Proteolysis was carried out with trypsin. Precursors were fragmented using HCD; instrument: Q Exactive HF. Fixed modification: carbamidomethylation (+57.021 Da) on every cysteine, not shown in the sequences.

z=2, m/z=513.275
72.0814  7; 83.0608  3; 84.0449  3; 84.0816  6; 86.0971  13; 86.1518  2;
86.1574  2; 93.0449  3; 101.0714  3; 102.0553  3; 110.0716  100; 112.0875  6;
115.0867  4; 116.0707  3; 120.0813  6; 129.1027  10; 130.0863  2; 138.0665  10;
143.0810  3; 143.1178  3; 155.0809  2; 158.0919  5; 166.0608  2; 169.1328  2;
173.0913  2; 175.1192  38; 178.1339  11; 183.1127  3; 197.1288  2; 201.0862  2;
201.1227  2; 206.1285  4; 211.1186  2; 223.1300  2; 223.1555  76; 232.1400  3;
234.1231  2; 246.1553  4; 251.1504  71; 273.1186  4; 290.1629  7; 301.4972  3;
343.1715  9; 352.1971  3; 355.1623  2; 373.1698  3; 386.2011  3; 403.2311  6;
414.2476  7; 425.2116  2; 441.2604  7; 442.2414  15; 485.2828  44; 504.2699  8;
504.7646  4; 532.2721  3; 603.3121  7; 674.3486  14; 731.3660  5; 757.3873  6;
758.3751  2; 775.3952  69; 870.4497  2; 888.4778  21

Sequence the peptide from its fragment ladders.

The precursor at m/z 513.275, charge 2+, has a neutral mass of 1024.535 Da.

y ladder from the C-terminus, baseline water + proton = 19.018:
y1 175.1192: +156.1014 = R
y3 403.2311: +228.1119 = a gap that fits D + L/I, or E + V, or M + P (order open)
y4 532.2721: +129.0410 = E
y5 603.3121: +71.0400 = A
y6 674.3486: +71.0365 = A
y7 775.3952: +101.0466 = T
y8 888.4778: +113.0826 = L/I
MH+ - last y ion: 137.06 = H

b series | from N-terminus | start H+ (1.007):
b2 251.1504: +250.1431 = a gap that fits H + L/I (order open)
b3 352.1971: +101.0467 = T

From these steps alone: HLTAAE{228.1119}R. Read L as L or I.

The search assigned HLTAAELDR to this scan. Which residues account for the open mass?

- LD: calculated 228.111, observed 228.1119
Whole peptide: calculated 1024.530 Da, measured 1024.535.

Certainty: almost certain, 99%
Annotated peaks:
- y1+, 175.1192
- y3+, 403.2311
- y4+, 532.2721
- y5+, 603.3121
- y6+, 674.3486
- y7+, 775.3952
- y8+, 888.4778
- b2+, 251.1504
- b3+, 352.1971
- y1-NH3+, 158.0919
- y2-NH3+, 273.1186
- y3-NH3+, 386.2011
- y7-H2O+, 757.3873
- y7-NH3+, 758.3751
- a2+, 223.1555
- parent-H2O++, 504.2699
- parent-NH3++, 504.7646
- AA-CO internal, 115.0867
- AA internal, 143.0810
- TA-H2O internal, 155.0809
- TA internal, 173.0913
- AE internal, 201.0862
- TAAE internal, 373.1698
- immonium E-H2O, 84.0449
- immonium L/I, 86.0971
- immonium E, 102.0553
- immonium H, 110.0716
- immonium R-NH3, 112.0875